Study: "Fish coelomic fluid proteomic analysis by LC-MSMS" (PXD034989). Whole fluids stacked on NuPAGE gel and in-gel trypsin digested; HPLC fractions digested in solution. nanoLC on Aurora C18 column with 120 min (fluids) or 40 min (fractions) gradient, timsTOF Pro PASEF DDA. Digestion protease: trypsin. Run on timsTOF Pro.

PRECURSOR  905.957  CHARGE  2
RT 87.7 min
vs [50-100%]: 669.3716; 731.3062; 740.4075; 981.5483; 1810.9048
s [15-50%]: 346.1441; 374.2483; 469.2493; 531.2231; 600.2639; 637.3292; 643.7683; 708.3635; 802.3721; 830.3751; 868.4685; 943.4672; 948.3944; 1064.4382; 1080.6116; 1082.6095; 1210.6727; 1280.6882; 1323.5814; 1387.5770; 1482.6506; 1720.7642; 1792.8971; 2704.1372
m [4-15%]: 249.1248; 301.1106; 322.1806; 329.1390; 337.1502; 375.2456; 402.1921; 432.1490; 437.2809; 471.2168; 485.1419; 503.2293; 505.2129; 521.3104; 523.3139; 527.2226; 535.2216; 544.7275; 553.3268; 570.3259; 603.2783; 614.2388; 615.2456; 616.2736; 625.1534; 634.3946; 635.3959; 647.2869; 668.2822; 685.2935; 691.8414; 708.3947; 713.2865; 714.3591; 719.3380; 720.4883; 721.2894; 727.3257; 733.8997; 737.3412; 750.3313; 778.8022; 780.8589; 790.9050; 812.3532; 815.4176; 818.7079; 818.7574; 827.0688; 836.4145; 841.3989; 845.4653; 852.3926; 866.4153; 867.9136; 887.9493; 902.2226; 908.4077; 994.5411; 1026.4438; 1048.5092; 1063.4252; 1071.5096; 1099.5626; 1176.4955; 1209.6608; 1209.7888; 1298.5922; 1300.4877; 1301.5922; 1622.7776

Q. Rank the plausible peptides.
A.
1) MVDGGAAEVIQATVFFR [99%]

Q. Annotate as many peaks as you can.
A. 346.14 = b3, 469.25 = y3, 503.23 = a6, 531.22 = b6, 669.37 = y5, 713.29 = b8-H2O, 731.31 = b8, 740.41 = y6, 790.91 = y15 2+, 802.37 = a9, 812.35 = b9-H2O, 830.38 = b9, 868.47 = y7, 943.47 = b10, 981.55 = y8, 1071.51 = b11, 1080.61 = y9, 1209.66 = y10, 1280.69 = y11, 1810.90 = prec
Probable second peptide in the scan: ILFIFIDSDVDDNQR, 2+, precursor 905.45. Ions: 634.39 = b5, 948.39 = y8, 1063.43 = y9, 1323.58 = y11